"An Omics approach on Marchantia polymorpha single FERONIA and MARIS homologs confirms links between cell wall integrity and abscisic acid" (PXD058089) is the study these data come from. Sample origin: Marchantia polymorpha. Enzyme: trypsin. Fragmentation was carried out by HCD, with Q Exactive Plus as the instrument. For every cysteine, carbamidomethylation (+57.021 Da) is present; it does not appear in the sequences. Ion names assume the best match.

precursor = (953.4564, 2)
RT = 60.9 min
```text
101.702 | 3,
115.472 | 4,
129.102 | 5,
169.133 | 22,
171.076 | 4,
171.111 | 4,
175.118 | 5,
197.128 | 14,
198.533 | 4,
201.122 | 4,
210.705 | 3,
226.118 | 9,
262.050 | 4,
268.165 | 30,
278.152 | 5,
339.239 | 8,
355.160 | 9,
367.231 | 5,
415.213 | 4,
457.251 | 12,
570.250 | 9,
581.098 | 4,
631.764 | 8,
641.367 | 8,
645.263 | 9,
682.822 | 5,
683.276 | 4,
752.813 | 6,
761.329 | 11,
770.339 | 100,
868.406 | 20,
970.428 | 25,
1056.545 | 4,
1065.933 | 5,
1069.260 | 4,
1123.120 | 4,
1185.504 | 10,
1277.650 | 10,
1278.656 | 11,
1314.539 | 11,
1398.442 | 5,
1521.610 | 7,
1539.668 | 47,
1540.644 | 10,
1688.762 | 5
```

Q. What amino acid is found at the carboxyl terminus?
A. The residue is lysine (K).

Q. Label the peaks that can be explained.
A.
* 129.102 = y1-H2O+
* 169.133 = PV-CO internal
* 171.111 = b2+
* 197.128 = PV internal
* 226.118 = PQ internal
* 268.165 = b3+
* 278.152 = y2+
* 339.239 = a4+
* 355.160 = PQE internal
* 367.231 = b4+
* 415.213 = y3+
* 570.250 = PQESQ internal
* 645.263 = y5+
* 761.329 = y13-H2O++
* 770.339 = y13++
* 868.406 = y15++
* 970.428 = y8+
* 1185.504 = y10+
* 1314.539 = y11+
* 1539.668 = y13+

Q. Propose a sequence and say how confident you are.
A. GLPVPQESQPIDDDHMK
Chance of being right: 0.99